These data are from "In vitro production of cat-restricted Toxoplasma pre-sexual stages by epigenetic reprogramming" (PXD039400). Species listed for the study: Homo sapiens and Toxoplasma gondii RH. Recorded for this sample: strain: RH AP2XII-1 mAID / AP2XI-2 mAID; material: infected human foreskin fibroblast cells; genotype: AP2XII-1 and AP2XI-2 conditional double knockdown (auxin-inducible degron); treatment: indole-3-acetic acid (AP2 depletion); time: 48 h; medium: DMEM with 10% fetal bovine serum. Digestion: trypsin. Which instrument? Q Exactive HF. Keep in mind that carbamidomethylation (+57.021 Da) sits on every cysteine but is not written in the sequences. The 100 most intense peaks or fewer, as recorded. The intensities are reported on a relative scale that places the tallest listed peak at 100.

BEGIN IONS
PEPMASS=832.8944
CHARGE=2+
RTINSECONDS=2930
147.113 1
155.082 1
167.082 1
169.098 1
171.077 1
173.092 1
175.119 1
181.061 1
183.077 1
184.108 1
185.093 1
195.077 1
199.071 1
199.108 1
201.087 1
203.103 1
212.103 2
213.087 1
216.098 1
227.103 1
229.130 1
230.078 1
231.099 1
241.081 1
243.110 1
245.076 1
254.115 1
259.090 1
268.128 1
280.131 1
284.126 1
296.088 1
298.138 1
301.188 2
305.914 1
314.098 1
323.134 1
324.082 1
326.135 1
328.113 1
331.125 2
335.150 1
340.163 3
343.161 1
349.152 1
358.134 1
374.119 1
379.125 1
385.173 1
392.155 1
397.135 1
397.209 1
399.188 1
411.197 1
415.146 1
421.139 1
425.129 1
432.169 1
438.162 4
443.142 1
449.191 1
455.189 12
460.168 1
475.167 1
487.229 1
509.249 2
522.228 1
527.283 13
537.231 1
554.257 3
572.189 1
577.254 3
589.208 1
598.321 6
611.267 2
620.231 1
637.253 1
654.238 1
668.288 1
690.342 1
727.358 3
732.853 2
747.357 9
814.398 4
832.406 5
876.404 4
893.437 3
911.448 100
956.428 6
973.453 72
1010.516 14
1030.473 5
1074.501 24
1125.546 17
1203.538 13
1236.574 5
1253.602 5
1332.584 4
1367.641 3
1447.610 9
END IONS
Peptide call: EAPNQDVPSEAPEGPK
Estimated probability: 99%
Lower-ranked matches: -
Mods: none; Elemental formula: C70H109N19O28; Precursor error: +3.2 ppm; Intensity explained: 53%; Bond coverage: 12 of 15; Measured neutral mass: 1663.774 Da; Order taken from the database: E1-A2, P12-E13, G14-P15
Fragment annotation:
y9 911.448
y11 1125.546
y10 1010.516
y5 527.283
int. PNQD 455.189
y6 598.321
y12-17 1236.574
y12 1253.602
y8 814.398
y9-18 893.437
int. PNQDV 554.257
int. PNQ 340.163
y13 1367.641
y7 727.358
int. PSEAPE 611.267
y14^2+ 732.853
int. PN 212.103
y3 301.188
b6-18 637.253
int. PSEA 385.173
int. NQD 358.134
b5-18 522.228
int. APNQ 411.197
int. NQ 243.110
int. QDV 343.161
int. PN-28 184.108
int. PEG 284.126
y8-17^2+ 399.188
int. PS-18 167.082
b3 298.138
a2 173.092
b2 201.087
int. PE 227.103
int. PS 185.093
b2-18 183.077
b3-18 280.131
int. GP 155.082
y1 147.113
int. PE-28 199.108
int. AP 169.098
Probably co-isolated: TNDEETPEGLQNCR, charge 2, m/z 831.86; its peaks: y1 175.119, b2 216.098, b3 331.125, y2 335.150, y3 449.191, b4 460.168, y4 577.254, b5 589.208, y6 747.357, y7 876.404, y8 973.453, y9 1074.501, y10 1203.538, y11 1332.584, y12 1447.610